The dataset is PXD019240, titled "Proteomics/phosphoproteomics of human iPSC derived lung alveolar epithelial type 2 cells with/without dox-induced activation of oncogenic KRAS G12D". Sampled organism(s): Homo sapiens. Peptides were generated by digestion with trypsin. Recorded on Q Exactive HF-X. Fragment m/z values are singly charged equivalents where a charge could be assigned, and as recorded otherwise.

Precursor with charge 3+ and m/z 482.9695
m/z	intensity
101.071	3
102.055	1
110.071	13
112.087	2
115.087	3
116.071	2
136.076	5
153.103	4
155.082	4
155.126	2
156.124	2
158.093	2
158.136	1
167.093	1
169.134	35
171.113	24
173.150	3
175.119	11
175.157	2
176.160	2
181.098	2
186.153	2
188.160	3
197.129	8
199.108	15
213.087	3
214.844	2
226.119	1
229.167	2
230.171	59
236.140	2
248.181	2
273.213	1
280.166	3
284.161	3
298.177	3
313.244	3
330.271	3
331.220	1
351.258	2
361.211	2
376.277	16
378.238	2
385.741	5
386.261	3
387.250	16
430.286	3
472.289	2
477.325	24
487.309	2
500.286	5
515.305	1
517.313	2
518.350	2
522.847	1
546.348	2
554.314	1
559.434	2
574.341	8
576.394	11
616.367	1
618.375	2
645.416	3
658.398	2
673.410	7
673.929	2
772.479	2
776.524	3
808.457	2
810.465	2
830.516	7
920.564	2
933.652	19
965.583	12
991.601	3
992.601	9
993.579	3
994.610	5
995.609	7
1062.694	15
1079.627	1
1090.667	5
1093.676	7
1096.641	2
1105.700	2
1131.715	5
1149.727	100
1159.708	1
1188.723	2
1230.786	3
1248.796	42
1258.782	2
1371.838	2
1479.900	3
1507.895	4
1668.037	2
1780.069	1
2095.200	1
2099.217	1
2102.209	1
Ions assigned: imm E = 102.055, PV-28 internal = 169.134, a2 = 171.113, b2-18 = 181.098, PV internal = 197.129, b2 = 199.108, whole tag = 230.171, b3-18 = 280.166, PVS internal = 284.161, b3 = 298.177, y1 = 376.277, y2 = 477.325, EK[TMT6plex] internal = 487.309, y5-18^2+ = 522.847, SEK[TMT6plex] internal = 574.341, y3 = 576.394, VSEK[TMT6plex] internal = 673.410, y4 = 933.652, y5 = 1062.694, y6-18 = 1131.715, y6 = 1149.727, y7-18 = 1230.786, y7 = 1248.796
Call: TPVSEK[TMT6plex]VTK[TMT6plex], 0.99
Elemental formula: C59[13C]8H117N13[15N]2O19; Monoisotopic mass: 1445.8859 Da; Matched intensity: 62%; Cleavages seen: 7 of 8; Source protein: Albumin (ALB, P02769); Location: 490-498; Organism: Bos taurus